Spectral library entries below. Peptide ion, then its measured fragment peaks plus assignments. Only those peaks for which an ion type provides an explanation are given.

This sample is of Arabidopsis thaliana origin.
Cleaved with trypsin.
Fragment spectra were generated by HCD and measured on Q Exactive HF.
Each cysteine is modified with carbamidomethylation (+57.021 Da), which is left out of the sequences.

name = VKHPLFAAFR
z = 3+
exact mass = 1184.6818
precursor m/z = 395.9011
picco 110.072: 38.7 [imm. H],
picco 120.081: 80.3 [imm. F],
picco 175.119: 31.6 [y1],
picco 191.118: 8.8 [int FA-CO],
picco 211.144: 9.0 [b2-NH3],
picco 219.114: 9.0 [int FA],
picco 228.172: 12.0 [b2],
picco 322.188: 16.3 [y2],
picco 365.231: 14.7 [b3],
picco 393.224: 52.1 [y3],
picco 464.262: 77.1 [y4],
picco 611.330: 100.0 [y5],
picco 724.407: 10.4 [y6],
picco 821.473: 58.7 [y7]
END
Match confidence: 99%

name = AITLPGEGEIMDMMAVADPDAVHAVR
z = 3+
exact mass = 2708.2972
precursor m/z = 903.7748
picco 104.053: 12.4 [imm. M],
picco 157.134: 36.0 [a2],
picco 175.119: 10.2 [y1],
picco 185.128: 45.3 [b2],
picco 187.144: 15.3 [int IT-CO],
picco 197.128: 5.2 [int IT-H2O],
picco 215.139: 7.2 [int IT],
picco 242.149: 7.5 [int AVA],
picco 268.165: 98.4 [b3-H2O],
picco 274.188: 3.4 [y2],
picco 284.124: 10.0 [int PGE],
picco 286.176: 100.0 [b3],
picco 341.145: 3.8 [int PGEG],
picco 345.224: 9.0 [y3],
picco 371.265: 10.5 [a4],
picco 381.249: 43.7 [b4-H2O],
picco 399.260: 11.4 [b4],
picco 432.738: 34.9 [y8++],
picco 470.188: 13.0 [int PGEGE],
picco 482.283: 15.9 [y4],
picco 490.251: 5.7 [y9++],
picco 525.771: 4.8 [y10++],
picco 575.304: 3.7 [y11++],
picco 581.353: 4.7 [y5],
picco 583.273: 11.6 [int PGEGEI],
picco 652.390: 14.7 [y6],
picco 767.419: 3.0 [y7],
picco 864.469: 81.1 [y8],
picco 979.497: 25.0 [y9],
picco 1014.473: 4.0 [y19++],
picco 1050.533: 38.9 [y10],
picco 1107.500: 3.6 [y21++],
picco 1147.033: 3.1 [y22-H2O++],
picco 1149.602: 15.6 [y11],
picco 1156.037: 69.5 [y22++],
picco 1220.637: 13.6 [y12],
picco 1227.589: 3.3 [b12],
picco 1351.677: 6.9 [y13],
picco 1482.720: 5.4 [y14],
picco 1597.745: 3.6 [y15]
END
Match confidence: 99%